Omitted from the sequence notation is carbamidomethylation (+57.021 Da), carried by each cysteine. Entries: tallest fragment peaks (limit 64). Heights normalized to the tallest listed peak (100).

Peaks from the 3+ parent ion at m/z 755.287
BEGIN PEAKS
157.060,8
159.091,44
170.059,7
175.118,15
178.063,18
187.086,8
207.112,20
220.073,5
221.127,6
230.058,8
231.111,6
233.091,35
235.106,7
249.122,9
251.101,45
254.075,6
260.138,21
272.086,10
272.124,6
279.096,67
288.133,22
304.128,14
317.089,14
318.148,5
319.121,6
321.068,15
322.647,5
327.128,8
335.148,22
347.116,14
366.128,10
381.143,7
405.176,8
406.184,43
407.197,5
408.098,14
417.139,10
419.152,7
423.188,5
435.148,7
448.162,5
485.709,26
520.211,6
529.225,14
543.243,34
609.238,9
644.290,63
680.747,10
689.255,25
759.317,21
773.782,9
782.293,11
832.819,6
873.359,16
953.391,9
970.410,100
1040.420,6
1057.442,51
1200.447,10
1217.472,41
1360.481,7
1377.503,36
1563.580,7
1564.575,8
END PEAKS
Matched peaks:
159.091  imm W
175.118  y1
207.112  internal SF-CO
221.127  internal FT-CO
231.111  internal FT-H2O
235.106  internal SF
249.122  internal FT
251.101  a2
260.138  internal TW-CO
272.124  y4 2+
279.096  b2
288.133  internal TW
319.121  internal WC-CO
321.068  internal CC
322.647  y5 2+
327.128  internal PND
335.148  y2
347.116  internal WC
366.128  b3
406.184  y3
408.098  internal CCS
423.188  internal SSFT
435.148  b4-H2O
448.162  internal TWC
485.709  y8 2+
529.225  y9 2+
543.243  y4
609.238  y10 2+
644.290  y5
680.747  y11-NH3 2+
689.255  y11 2+
759.317  y6
773.782  y12-NH3 2+
782.293  y12 2+
832.819  y13 2+
873.359  y7
953.391  y8-NH3
970.410  y8
1040.420  y9-NH3
1057.442  y9
1200.447  y10-NH3
1217.472  y10
1360.481  y11-NH3
1377.503  y11
1563.580  y12
1564.575  y12 M+1
Potential peptides:
1. YDSSFTWCCSPNDTHACR [very high, 99%]
Calculated monoisotopic mass: 2262.8517 Da
Explained intensity: 84%
Precursor neutral mass: 2262.839 Da

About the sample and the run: organism=Nitrospira moscoviensis. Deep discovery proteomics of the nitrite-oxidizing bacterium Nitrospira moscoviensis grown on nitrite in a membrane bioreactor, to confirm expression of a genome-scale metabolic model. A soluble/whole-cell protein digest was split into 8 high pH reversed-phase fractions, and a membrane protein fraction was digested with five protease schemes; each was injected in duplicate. Sample details: run type: fraction series; strain: M-1; genome: NZ_CP011801.1; material: cells; medium: NOB mineral salts medium with nitrite; setting: membrane bioreactor, steady state; extract: soluble protein fraction, high pH reversed-phase fractionated; fraction: high pH fraction 4. Protein digestion was performed with trypsin. The experiment used Q Exactive as its mass spectrometer.